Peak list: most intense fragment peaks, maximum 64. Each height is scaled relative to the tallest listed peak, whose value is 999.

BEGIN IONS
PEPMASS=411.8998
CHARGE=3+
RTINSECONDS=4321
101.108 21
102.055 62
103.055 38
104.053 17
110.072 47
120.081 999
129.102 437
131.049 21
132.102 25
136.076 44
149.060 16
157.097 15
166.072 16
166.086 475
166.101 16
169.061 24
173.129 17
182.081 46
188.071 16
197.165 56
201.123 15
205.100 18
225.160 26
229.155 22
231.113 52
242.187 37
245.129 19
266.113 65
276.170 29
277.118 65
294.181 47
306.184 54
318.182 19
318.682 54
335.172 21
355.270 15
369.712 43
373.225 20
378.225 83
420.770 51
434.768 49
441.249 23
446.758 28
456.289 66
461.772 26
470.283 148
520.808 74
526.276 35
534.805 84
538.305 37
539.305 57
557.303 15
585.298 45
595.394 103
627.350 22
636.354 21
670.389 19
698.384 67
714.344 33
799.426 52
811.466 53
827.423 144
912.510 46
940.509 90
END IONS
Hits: {"KLLEDRIAEF": "highly likely", "KLLEDRLAEF": "less likely"}
Mass alone cannot separate the I and L versions.
Mods: none | Bonds covered: 7 of 9 | Peptide ends: one end was not made by the enzyme | Residues the ladder does not order: K1-L2, E4-D5
Annotation under the best match:
166.086: y(1)
318.182: y(5)++
242.187: b(2)
355.270: b(3)
378.225: b(6)++
434.768: b(7)++
470.283: b(8)++
534.805: b(9)++
277.118: y(2)-H2O
225.160: b(2)-NH3
369.712: b(6)-NH3++
461.772: b(8)-NH3++
101.108: a(1)
102.055: imm E
120.081: imm F

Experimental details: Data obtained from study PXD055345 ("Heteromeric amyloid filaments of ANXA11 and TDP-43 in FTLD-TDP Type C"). The sample material stems from Homo sapiens. Sarkosyl-insoluble filaments were extracted from cortex of individuals with FTLD-TDP Type C and analysed by chymotryptic peptide mass spectrometry. The aim was to identify the proteins that make up the filaments, including ANXA11 together with TDP-43. Runs are STAGE-tip peptide fractions from two individuals. Experimental condition: material: prefrontal cortex, sarkosyl-insoluble filament extract; clinical group: FTLD-TDP type C; extract: sarkosyl-insoluble, chymotrypsin digest; fraction: 3. Enzyme used for proteolysis: chymotrypsin. Spectra were recorded on Q Exactive Plus using HCD fragmentation.